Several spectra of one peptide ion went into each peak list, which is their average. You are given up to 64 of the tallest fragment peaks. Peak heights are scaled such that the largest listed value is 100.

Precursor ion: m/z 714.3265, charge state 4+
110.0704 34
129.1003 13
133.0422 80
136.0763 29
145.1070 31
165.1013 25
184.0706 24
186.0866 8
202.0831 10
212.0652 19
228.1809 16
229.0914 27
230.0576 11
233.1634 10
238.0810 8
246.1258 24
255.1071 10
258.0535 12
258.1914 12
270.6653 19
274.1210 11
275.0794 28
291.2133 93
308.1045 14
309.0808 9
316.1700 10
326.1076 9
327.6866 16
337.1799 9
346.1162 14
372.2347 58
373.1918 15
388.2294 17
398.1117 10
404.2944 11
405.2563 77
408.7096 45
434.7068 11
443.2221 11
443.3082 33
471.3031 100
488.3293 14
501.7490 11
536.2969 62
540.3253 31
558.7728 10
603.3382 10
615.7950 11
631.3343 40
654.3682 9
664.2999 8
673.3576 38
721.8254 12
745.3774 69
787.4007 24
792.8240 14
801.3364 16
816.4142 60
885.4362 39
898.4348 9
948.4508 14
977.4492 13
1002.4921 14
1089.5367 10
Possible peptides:
#1 (itraq4)-LNVC(cam)NAC(cam)LFC(cam)NNNNSQNHMNK(itraq4) 0.99
Order not fixed by the main ion series: C7-L8, F9-N12, S15-Q16
Fragment assignments:
m/z 110.0704: imm. H
m/z 133.0422: imm. C(cam)
m/z 145.1070: intact tag
m/z 184.0706: internal NS-H2O
m/z 186.0866: internal NA
m/z 202.0831: internal NS
m/z 229.0914: internal NN
m/z 246.1258: internal C(cam)L-CO
m/z 258.1914: b_1
m/z 274.1210: internal C(cam)L
m/z 275.0794: internal C(cam)N
m/z 291.2133: y_1
m/z 308.1045: internal FC(cam)
m/z 337.1799: y_4++
m/z 346.1162: internal C(cam)NA
m/z 372.2347: b_2
m/z 388.2294: y_2-NH3
m/z 405.2563: y_2
m/z 443.3082: a_3
m/z 471.3031: b_3
m/z 501.7490: y_7++
m/z 536.2969: y_3
m/z 558.7728: y_8++
m/z 603.3382: a_4
m/z 615.7950: y_9++
m/z 631.3343: b_4
m/z 664.2999: y_10-NH3++
m/z 673.3576: y_4
m/z 745.3774: b_5
m/z 787.4007: y_5
m/z 801.3364: y_12-NH3++
m/z 816.4142: b_6
m/z 898.4348: y_6-NH3
m/z 1002.4921: y_7
m/z 1089.5367: b_8

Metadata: Organism: Plasmodium falciparum. For these spectra the fragmentation method was HCD.